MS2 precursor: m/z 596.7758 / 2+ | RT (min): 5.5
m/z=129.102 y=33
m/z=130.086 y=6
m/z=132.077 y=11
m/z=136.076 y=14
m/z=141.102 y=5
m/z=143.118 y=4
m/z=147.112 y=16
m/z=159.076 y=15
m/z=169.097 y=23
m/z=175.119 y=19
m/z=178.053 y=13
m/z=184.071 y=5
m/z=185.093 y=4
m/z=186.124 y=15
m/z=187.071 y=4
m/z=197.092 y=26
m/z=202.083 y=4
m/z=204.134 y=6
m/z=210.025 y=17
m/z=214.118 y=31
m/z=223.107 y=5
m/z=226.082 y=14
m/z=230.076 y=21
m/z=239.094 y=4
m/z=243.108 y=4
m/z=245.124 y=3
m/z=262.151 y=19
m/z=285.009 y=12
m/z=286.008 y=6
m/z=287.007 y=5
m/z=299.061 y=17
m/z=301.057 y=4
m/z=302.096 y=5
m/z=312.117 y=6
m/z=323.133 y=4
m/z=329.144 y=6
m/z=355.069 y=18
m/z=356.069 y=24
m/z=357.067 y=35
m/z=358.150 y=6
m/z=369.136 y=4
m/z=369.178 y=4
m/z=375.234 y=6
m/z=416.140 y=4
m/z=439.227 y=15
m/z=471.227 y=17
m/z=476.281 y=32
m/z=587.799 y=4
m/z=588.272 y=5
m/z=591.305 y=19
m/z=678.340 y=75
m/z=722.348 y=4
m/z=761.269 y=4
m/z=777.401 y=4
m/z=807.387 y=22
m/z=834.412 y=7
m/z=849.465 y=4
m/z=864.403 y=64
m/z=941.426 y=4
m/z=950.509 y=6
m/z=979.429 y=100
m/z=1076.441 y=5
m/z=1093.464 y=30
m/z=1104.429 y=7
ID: VNDGQ[+0.9840]SDTISR
Reliability: confident
PTMs: deamidation on Q5 | Formula: C46H77N15O22 | Precursor mass error: +0.2 ppm | Backbone bonds with an ion: 10 of 10 | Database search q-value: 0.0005 | Protein: Myosin-2 heavy chain (mhcA, P08799) | Location: 962-972 | Observed mass: 1191.537 Da | Residues whose order the peaks leave open: none
Fragment assignments:
| m/z | ion |
|---|---|
| 159.076 | internal GQ[+0.9840]-28 |
| 175.119 | y1 |
| 186.124 | a2 |
| 187.071 | internal GQ[+0.9840] |
| 197.092 | b2-17 |
| 202.083 | internal ND-28 |
| 214.118 | b2 |
| 230.076 | internal ND |
| 245.124 | y2-17 |
| 262.151 | y2 |
| 302.096 | internal DGQ[+0.9840] |
| 312.117 | b3-17 |
| 329.144 | b3 |
| 369.136 | b4-17 |
| 375.234 | y3 |
| 416.140 | internal NDGQ[+0.9840] |
| 476.281 | y4 |
| 591.305 | y5 |
| 678.340 | y6 |
| 807.387 | y7 |
| 864.403 | y8 |
| 979.429 | y9 |
| 1076.441 | y10-17 |
| 1093.464 | y10 |

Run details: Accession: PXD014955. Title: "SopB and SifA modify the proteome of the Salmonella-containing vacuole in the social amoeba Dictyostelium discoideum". The study covers Dictyostelium discoideum and Salmonella enterica subsp. enterica serovar Typhimurium str. 14028S. Conditions of this sample: fraction: gel slice 3. Digestion was done with trypsin. Instrument: Q Exactive; fragmentation: HCD.